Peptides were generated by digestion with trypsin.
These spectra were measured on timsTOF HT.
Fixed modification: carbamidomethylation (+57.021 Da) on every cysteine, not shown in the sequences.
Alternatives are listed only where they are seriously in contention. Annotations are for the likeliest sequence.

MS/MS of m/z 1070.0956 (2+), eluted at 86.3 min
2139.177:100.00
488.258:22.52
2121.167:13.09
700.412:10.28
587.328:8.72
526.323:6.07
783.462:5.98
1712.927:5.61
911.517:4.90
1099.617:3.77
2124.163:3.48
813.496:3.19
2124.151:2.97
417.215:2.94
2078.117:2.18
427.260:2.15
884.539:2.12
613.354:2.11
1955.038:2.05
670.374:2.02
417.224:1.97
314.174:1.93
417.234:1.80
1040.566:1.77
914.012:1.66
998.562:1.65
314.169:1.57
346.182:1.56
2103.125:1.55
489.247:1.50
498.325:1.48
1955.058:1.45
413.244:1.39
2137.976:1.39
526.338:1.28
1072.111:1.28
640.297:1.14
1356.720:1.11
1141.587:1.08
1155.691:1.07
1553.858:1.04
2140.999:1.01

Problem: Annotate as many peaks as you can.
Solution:
| m/z | ion |
|---|---|
| 314.169 | b3+ |
| 346.182 | y3+ |
| 417.224 | y4+ |
| 427.260 | b4+ |
| 488.258 | y5+ |
| 498.325 | a5+ |
| 526.323 | b5+ |
| 587.328 | y6+ |
| 613.354 | b6+ |
| 670.374 | b7+ |
| 700.412 | y7+ |
| 783.462 | b8+ |
| 813.496 | y8+ |
| 884.539 | y9+ |
| 911.517 | b9+ |
| 998.562 | y10+ |
| 1040.566 | b10+ |
| 1099.617 | y11+ |
| 1356.720 | y13+ |
| 1712.927 | y17+ |
| 1955.058 | y19+ |
| 2139.177 | precursor+ |

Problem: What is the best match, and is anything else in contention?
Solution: LAEIVSGLQETNALLVAANGR
P(correct): 99%